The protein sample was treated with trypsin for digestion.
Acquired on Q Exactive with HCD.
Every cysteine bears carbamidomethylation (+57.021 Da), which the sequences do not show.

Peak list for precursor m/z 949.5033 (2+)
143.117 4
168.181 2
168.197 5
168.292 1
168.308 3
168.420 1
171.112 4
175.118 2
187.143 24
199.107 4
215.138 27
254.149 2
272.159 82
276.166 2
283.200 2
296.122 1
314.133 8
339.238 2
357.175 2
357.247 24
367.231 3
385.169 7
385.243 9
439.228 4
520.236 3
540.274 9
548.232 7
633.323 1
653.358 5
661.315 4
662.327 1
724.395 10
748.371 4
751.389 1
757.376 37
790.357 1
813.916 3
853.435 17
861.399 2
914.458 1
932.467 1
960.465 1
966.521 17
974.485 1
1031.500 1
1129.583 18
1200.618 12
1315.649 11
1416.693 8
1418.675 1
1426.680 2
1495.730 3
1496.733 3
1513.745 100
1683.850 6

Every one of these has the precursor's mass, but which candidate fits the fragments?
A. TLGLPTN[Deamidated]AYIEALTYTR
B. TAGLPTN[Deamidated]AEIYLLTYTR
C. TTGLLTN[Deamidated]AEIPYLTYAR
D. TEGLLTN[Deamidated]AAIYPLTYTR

Answer: A

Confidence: 99%
Assignments:
175.12 → y1
276.17 → y2
439.23 → y3
540.27 → y4
653.36 → y5
724.40 → y6
853.44 → y7
966.52 → y8
1129.58 → y9
1200.62 → y10
1315.65 → y11
1416.69 → y12
1513.75 → y13
757.38 → y13^2
813.92 → y14^2
1683.85 → y15
215.14 → b2
272.16 → b3
385.24 → b4
932.47 → b9
1495.73 → y13-H2O
748.37 → y13-H2O^2
254.15 → b3-H2O
367.23 → b4-H2O
751.39 → b8-H2O
914.46 → b9-H2O
187.14 → a2
357.25 → a4
143.12 → int LG-CO
171.11 → int LG
199.11 → int PT
296.12 → int PTN[Deamidated]-H2O
314.13 → int PTN[Deamidated]
385.17 → int PTN[Deamidated]A
548.23 → int PTN[Deamidated]AY
661.32 → int PTN[Deamidated]AYI
1496.73 → y13-H2O isotope